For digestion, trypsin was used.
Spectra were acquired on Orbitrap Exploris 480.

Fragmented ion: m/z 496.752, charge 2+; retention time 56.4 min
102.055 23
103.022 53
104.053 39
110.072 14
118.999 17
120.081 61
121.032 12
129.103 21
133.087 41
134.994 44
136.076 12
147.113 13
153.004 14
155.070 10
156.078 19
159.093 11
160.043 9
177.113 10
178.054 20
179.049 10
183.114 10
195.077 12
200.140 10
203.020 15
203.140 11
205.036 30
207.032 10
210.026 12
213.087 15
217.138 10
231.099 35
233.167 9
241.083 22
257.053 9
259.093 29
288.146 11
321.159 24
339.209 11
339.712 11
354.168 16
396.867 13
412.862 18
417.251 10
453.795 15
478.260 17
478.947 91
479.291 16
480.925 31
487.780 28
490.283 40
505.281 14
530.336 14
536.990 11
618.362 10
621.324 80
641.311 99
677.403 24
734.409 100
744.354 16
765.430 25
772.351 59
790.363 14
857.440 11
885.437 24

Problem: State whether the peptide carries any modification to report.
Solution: No, there is none to report.

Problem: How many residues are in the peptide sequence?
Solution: Residues: 8.

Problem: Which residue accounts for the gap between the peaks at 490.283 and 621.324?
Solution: Gap: 131.041 | Match: methionine (M) | Residue mass: 131.040

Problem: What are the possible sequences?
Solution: EELMRMLA - very high

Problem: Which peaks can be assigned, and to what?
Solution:
203.140 → y2
490.283 → y4
621.324 → y5
734.409 → y6
259.093 → b2
790.363 → b6
241.083 → b2-H2O
354.168 → b3-H2O
641.311 → b5-H2O
321.159 → b5-H2O++
772.351 → b6-H2O
885.437 → b7-H2O
102.055 → a1
231.099 → a2
104.053 → immonium M

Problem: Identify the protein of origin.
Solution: ADP-ribosylation factor 1 (ARF1, P84077), residues 105 to 112 (shared; other genes: 1).